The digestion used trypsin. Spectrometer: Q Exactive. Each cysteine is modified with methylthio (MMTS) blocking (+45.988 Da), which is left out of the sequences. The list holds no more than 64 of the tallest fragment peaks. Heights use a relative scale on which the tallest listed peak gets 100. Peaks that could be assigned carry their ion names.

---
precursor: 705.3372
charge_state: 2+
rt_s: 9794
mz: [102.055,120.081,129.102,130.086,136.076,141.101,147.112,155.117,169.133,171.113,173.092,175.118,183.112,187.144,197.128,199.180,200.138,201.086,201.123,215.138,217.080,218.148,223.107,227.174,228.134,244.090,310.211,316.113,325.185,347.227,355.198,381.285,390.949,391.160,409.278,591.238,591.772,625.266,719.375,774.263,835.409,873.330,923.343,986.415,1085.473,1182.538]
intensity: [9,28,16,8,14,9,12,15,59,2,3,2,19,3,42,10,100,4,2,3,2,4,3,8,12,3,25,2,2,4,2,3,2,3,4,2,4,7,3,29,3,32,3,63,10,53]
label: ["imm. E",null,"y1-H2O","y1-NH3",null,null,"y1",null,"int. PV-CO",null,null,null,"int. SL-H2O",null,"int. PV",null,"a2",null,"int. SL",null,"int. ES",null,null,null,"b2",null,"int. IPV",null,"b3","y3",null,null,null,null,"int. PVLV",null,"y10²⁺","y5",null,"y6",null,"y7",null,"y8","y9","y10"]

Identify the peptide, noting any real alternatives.
1) NIPVLVCCESLK (secure)

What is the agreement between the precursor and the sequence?
We calculate m/z 705.3366, so the error is +0.8 ppm.

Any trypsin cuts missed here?
No missed sites.